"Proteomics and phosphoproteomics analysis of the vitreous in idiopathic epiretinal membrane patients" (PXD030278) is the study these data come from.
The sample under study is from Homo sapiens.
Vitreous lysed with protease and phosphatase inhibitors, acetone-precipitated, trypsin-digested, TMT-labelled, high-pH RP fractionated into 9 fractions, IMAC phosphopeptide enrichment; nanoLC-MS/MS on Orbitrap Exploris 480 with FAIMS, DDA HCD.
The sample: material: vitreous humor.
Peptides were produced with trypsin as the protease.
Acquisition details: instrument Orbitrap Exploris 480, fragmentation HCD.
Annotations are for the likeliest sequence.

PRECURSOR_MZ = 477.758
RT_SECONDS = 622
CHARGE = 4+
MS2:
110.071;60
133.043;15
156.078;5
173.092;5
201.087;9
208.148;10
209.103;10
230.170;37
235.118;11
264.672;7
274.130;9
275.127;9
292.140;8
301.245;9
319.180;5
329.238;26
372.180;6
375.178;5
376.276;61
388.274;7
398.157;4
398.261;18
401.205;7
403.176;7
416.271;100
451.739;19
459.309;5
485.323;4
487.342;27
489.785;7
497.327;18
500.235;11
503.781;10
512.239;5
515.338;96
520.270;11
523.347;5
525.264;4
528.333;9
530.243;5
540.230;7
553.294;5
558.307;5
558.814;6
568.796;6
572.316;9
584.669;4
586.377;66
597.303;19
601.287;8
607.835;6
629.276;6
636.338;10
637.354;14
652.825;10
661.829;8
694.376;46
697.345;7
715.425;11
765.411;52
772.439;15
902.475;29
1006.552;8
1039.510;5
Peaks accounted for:
- 110.071: H immonium
- 133.043: C(cam) immonium
- 173.092: internal AE-28
- 201.087: internal AE
- 209.103: internal HA
- 230.170: whole tag
- 235.118: internal PH
- 275.127: internal HH
- 292.140: internal GPH
- 301.245: a1
- 319.180: y3(2+)
- 329.238: b1
- 372.180: internal PHH
- 376.276: y1
- 388.274: a2
- 398.261: b2-18
- 416.271: b2
- 451.739: y6(2+)
- 459.309: y2-18
- 487.342: a3
- 497.327: b3-18
- 500.235: internal PHHAG
- 503.781: b8(2+)
- 515.338: b3
- 520.270: y7(2+)
- 568.796: y8(2+)
- 586.377: b4
- 597.303: y9(2+)
- 636.338: b11(2+)
- 637.354: y3
- 652.825: y10-18(2+)
- 661.829: y10(2+)
- 694.376: y4
- 697.345: y11(2+)
- 715.425: b5
- 765.411: y5
- 772.439: b6
- 902.475: y6
- 1006.552: b8
Assignment: [TMT6plex]-VSVAEGPHHAGC[Carbamidomethyl]TK[TMT6plex]
How sure: confident
PTMs: a TMT 6/10/11-plex tag on the N-terminus, carbamidomethylation on C12 and a TMT 6/10/11-plex tag on K14
Chemical formula: C76[13C]8H136N22[15N]2O24S
Calculated mass: 1907.0089 Da
Backbone bonds with an ion: 12 of 13
Source protein: Papilin (PAPLN, O95428)
Protein positions: 670-683
Stretches of unproven order: C12-T13